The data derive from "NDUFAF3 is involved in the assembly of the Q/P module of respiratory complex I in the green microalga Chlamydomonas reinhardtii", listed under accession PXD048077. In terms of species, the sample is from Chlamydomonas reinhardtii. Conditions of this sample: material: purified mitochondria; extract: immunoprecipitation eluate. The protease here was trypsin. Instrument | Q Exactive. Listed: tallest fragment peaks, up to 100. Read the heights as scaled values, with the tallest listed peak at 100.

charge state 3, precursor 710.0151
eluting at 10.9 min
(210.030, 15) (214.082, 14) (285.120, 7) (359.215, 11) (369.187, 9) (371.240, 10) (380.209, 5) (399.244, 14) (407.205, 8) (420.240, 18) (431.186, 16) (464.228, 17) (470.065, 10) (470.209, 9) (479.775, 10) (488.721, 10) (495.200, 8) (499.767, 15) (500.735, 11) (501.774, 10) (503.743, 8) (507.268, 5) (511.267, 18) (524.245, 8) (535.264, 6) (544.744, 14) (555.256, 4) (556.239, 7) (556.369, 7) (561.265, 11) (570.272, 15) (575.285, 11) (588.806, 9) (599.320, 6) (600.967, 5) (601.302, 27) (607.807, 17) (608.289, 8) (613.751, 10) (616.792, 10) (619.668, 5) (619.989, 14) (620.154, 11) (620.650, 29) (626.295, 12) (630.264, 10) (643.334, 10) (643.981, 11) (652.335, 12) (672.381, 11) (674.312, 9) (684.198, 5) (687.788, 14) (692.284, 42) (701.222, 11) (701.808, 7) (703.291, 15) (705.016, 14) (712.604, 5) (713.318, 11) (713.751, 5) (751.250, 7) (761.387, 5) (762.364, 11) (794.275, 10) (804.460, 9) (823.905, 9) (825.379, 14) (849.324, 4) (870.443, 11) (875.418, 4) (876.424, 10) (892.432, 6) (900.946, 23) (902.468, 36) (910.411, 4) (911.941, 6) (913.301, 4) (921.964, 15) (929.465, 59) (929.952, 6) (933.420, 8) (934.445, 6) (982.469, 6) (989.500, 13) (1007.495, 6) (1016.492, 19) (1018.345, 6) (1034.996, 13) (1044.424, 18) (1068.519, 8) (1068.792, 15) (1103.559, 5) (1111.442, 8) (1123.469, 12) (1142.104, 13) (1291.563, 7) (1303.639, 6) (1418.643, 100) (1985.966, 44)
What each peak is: y3 +PVR 371.240, y9 902.468, y10 +S 989.500, y14(2+) 652.335, y19(2+) 823.905, y21(2+) +PG 900.946, y22(2+) +G 929.465, y24 +GA 1985.966, b12 825.379, y13-H2O(2+) 607.807, y14-H2O(2+) 643.334, y21-NH3(2+) 892.432, b6-H2O 407.205, b7-H2O 464.228, b8-H2O 535.264
Putative peptide: AAGAGPGAGSGAAGSVSGSSDGKPVR
Probability: 90%
Not ruled out: none found
PTMs: none | Formula: C85H142N30O34 | Backbone bonds with an ion: 8 of 25 | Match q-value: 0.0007 | From protein: Selenide, water dikinase (CHLRE_13g562501v5, A0A2K3CZ09) | Protein positions: 78-103 | Observed mass: 2127.023 Da